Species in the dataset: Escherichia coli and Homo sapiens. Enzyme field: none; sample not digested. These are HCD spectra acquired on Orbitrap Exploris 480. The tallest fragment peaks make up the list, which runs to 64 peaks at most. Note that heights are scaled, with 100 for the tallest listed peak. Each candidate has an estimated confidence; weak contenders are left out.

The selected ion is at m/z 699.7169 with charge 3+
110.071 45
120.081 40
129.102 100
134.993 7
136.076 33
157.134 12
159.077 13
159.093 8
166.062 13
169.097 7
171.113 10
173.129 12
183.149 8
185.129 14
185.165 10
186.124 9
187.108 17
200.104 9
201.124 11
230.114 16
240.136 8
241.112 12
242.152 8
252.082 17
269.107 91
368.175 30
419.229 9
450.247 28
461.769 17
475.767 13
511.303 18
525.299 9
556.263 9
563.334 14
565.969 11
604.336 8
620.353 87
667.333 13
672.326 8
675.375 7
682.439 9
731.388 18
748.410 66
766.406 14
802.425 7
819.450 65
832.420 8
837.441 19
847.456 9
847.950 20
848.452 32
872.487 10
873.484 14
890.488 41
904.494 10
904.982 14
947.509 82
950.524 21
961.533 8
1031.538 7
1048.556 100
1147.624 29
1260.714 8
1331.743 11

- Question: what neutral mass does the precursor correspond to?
  Taking the proton mass 1.00728 off the m/z and then multiplying by 3 gives 2096.129 Da.

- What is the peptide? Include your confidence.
  1. MHVNGKVALVTGAAQGIGRAF, probability 0.99

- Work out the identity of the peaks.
  - 110.07: imm H
- 120.08: imm F
- 157.13: AL-CO internal
- 159.08: TG internal
- 171.11: VA internal
- 173.13: VT-CO internal
- 185.13: AL internal
- 186.12: GK internal
- 200.10: AQ internal
- 201.12: VT internal
- 230.11: TGA internal
- 241.11: a2
- 269.11: b2
- 368.18: b3
- 419.23: b8(2+)
- 450.25: y4
- 475.77: b9(2+)
- 525.30: b10(2+)
- 563.33: y5
- 604.34: b12(2+)
- 620.35: y6
- 667.33: b6
- 675.38: b14(2+)
- 731.39: y7-NH3
- 748.41: y7
- 766.41: b7
- 802.43: y8-NH3
- 819.45: y8
- 837.44: b8
- 890.49: y9
- 947.51: y10
- 950.52: b9
- 1031.54: y11-NH3
- 1048.56: y11
- 1147.62: y12
- 1260.71: y13
- 1331.74: y14

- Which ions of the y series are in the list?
  y4, y5, y6, y7, y8, y9, y10, y11, y12, y13 and y14.

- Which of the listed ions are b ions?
  b2, b3, b6, b7, b8, b9, b10, b12 and b14.

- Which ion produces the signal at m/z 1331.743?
  The annotation at m/z 1331.743 is y14, which stands for the last 14 residues (ALVTGAAQGIGRAF), charge 1+.